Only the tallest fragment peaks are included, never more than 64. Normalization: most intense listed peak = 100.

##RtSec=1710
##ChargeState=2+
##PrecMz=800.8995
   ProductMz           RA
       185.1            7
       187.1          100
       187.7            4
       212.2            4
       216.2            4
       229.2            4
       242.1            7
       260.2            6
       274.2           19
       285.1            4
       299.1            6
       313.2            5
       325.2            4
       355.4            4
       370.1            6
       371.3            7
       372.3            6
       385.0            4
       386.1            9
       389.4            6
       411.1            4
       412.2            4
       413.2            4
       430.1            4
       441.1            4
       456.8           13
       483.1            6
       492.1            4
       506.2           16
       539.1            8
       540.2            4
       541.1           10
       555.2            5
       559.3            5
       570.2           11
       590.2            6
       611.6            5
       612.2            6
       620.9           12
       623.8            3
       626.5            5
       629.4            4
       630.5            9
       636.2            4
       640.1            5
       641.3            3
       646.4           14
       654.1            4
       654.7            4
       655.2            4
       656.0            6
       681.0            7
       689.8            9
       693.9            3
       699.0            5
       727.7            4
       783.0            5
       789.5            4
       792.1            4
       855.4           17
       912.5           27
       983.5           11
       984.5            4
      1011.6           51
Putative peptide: RGPEVTSQGVQTSSPA
Est. probability: 0.99
Modifications: none
Theoretical neutral mass: 1599.7853 Da
Matched intensity: 51%
Bonds covered: 7 of 15
Source protein: Ataxin-2 (Atxn2, O70305)
Residues: 847-862
Protein's organism: Mus musculus
Cleavage: one end was not made by the enzyme
Residues whose order the peaks leave open: R1-Q8, P15-A16
Fragment annotation: 187.1: y2 | 274.2: y3 | 412.2: a4 | 456.8: b9 2+ | 506.2: b10 2+ | 570.2: b11 2+ | 590.2: y6 | 620.9: b12 2+ | 855.4: b8 | 912.5: b9 | 983.5: a10 | 1011.6: b10

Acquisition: The biological source of the sample is Mus musculus. Conditions of this sample: material: oncogene-expressing (E1A, HRas G12V) mouse embryonic fibroblasts; genotype: control shRNA (Renilla); medium: DMEM with 10% FBS. Digestion was done with trypsin. The instrument in this experiment was Orbitrap Eclipse; ions were fragmented by HCD. Expect fragment mass errors of up to 0.5 m/z.